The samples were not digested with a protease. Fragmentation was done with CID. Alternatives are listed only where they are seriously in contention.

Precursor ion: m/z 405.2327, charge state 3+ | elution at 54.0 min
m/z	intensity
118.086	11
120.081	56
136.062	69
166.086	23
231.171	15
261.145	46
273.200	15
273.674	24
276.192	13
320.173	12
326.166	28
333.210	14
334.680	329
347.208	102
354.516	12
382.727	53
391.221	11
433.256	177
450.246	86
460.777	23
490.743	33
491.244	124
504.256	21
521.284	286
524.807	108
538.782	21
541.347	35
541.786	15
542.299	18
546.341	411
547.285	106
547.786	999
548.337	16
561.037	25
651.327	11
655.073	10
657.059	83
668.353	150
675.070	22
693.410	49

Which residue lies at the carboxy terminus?
F = phenylalanine.

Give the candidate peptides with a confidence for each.
RYLLFARQF - near certain

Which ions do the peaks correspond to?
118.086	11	unknown
120.081	56	imm. F
136.062	69	unknown
166.086	23	y1
231.171	15	unknown
261.145	46	y4²⁺
273.200	15	unknown
273.674	24	b4²⁺
276.192	13	unknown
320.173	12	b2
326.166	28	y5-NH3²⁺
333.210	14	unknown
334.680	329	y5²⁺
347.208	102	b5²⁺
354.516	12	unknown
382.727	53	b6²⁺
391.221	11	y6²⁺
433.256	177	b3
450.246	86	y3
460.777	23	b7²⁺
490.743	33	unknown
491.244	124	unknown
504.256	21	y4-NH3
521.284	286	y4
524.807	108	b8²⁺
538.782	21	unknown
541.347	35	unknown
541.786	15	unknown
542.299	18	unknown
546.341	411	b4
547.285	106	unknown
547.786	999	unknown
548.337	16	unknown
561.037	25	unknown
651.327	11	y5-NH3
655.073	10	unknown
657.059	83	unknown
668.353	150	y5
675.070	22	unknown
693.410	49	b5

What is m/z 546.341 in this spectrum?
m/z 546.341 = b4; the first 4 residues (RYLL), charge 1+.

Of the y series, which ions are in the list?
y1, y3, y4, y5 and y6.

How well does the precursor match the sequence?
Calculation gives m/z 405.2329, hence an error of -0.4 ppm.

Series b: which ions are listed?
b2, b3, b4, b5, b6, b7 and b8.